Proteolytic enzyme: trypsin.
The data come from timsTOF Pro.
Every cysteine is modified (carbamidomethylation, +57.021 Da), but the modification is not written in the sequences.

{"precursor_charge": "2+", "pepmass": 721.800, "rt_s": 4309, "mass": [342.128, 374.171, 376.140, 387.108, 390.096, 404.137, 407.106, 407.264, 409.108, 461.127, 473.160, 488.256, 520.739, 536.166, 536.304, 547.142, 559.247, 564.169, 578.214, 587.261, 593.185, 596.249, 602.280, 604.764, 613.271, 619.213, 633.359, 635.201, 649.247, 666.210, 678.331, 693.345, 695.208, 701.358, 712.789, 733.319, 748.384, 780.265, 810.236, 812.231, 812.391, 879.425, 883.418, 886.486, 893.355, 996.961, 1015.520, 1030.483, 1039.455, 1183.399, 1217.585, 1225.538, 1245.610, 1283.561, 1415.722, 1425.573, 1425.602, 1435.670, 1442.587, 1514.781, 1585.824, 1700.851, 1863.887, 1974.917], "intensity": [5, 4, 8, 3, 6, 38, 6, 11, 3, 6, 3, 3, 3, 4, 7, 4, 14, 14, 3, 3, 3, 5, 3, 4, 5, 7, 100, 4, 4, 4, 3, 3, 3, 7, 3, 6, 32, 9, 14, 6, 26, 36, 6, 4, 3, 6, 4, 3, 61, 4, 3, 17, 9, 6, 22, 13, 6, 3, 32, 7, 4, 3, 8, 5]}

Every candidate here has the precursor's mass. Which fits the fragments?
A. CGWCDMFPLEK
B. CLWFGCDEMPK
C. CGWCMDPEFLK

The answer is CGWCMDPEFLK, option C.

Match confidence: 0.99
Annotated peaks: y3 at 407.26 | y4 at 536.30 | y5 at 633.36 | y6 at 748.38 | y7 at 879.43 | y8 at 1039.46 | y9 at 1225.54 | y9^2 at 613.27 | b3 at 404.14 | b4 at 564.17 | b5 at 695.21 | b6 at 810.24 | b9 at 1183.40 | a3 at 376.14 | precursor-H2O^2 at 712.79 | precursor at 1442.59 | int(DPE) at 342.13 | int(PEF) at 374.17 | int(CMD) at 407.11 | int(WCMD) at 593.19